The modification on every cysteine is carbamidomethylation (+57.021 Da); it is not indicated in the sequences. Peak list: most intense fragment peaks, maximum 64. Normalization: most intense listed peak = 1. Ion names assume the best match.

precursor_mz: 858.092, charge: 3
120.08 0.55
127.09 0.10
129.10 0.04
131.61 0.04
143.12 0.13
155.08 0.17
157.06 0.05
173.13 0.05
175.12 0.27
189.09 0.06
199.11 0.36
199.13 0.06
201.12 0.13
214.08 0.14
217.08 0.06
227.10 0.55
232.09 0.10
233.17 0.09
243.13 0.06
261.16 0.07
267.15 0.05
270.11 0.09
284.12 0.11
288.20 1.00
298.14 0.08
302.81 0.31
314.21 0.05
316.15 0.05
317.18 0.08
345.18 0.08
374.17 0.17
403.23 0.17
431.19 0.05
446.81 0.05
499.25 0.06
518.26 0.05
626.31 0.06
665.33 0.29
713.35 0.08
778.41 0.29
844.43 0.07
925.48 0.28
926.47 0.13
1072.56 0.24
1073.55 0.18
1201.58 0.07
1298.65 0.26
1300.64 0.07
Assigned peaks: y2 = 288.20 | int. PE = 227.10 | imm F = 120.08 | int. PE-CO = 199.11 | y5 = 665.33 | y6 = 778.41 | y7 = 925.48 | y1 = 175.12 | y10 = 1298.65 | y8 = 1072.56 | y3 = 403.23 | int. PEF = 374.17 | int. GP = 155.08 | b3-H2O = 214.08 | int. TV = 201.12 | int. GPE = 284.12 | int. GP-CO = 127.09 | b3 = 232.09 | int. LF-CO = 233.17 | b4 = 345.18 | a4 = 317.18 | int. DTV-H2O = 298.14 | b8-H2O = 713.35 | int. LF = 261.16 | b9 = 844.43 | y9 = 1201.58 | int. DT = 217.08 | int. DT-CO = 189.09 | b2-H2O = 157.06 | int. TVL = 314.21 | int. FGPE = 431.19 | y4 = 518.26 | int. DTV = 316.15 | int. TV-CO = 173.13
Best hit: SSGIADTVLFGPEPEFFLFDDIR
Confidence: 99%
Modifications: none; Molecular formula: C120H174N26O37; Calculated monoisotopic mass: 2571.2533 Da; Explained intensity: 83%; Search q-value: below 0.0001; Protein match: Glutamine synthetase (glnA, B4EZI4); Neutral mass: 2571.254 Da

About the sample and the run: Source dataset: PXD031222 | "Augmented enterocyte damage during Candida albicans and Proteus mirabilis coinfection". Species in the dataset: Candida albicans and Proteus mirabilis HI4320. Conditions of this sample: strain: HI4320; medium: KBM cell culture medium; treatment: none (unconditioned medium); time: 5 h. Protein digestion was performed with trypsin. Instrument | Q Exactive HF.